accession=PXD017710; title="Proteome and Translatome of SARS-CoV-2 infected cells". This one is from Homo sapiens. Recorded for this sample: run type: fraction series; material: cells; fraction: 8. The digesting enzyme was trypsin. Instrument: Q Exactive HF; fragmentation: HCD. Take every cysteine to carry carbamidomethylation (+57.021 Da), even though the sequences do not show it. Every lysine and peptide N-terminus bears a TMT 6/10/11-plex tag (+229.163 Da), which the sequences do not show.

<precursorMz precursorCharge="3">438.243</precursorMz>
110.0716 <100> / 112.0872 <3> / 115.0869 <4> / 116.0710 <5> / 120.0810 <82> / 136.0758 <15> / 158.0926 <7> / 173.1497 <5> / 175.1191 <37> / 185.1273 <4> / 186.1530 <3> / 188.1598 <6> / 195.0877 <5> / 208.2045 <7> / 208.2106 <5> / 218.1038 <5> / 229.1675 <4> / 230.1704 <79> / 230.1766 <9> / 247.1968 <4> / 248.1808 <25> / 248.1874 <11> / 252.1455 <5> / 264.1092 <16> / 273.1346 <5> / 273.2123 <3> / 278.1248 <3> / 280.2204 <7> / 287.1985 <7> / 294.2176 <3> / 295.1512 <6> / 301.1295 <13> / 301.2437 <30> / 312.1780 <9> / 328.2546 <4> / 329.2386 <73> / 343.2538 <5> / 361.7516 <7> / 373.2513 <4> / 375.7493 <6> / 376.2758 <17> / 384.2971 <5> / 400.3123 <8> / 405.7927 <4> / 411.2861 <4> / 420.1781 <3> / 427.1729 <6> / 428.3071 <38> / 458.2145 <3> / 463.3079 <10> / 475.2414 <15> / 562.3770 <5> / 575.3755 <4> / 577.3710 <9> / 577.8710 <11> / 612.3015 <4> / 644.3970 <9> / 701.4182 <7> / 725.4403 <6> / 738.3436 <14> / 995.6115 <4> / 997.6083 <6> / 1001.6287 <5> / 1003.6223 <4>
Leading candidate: VVFS(-18.01)GHYHR
Confidence in the match: 90%
Competing matches: none
Formula: C59[13C]4H90N17[15N]O13
From protein: Serine/threonine-protein phosphatase CPPED1 (CPPED1, Q9BRF8)
Position in protein: 242-250
Measured neutral mass: 1311.707 Da
Order not shown by the fragments: none
Fragment annotation:
* 110.07 = imm(H)
* 120.08 = imm(F)
* 230.17 = tag ion
* 329.24 = b1
* 428.31 = b2
* 175.12 = y1
* 301.24 = a1
* 264.11 = S(-18.01)GH internal
* 475.24 = y3
* 136.08 = imm(Y)
* 738.34 = y6
* 301.13 = HY internal
* 312.18 = y2
* 644.40 = b4
* 400.31 = a2
* 701.42 = b5
* 158.09 = y1-NH3
* 295.15 = y2-NH3
* 427.17 = S(-18.01)GHY internal
* 195.09 = GH internal
* 273.13 = HY-CO internal
* 575.38 = b3
* 612.30 = y4
* 458.21 = y3-NH3
* 112.09 = imm(R-NH3)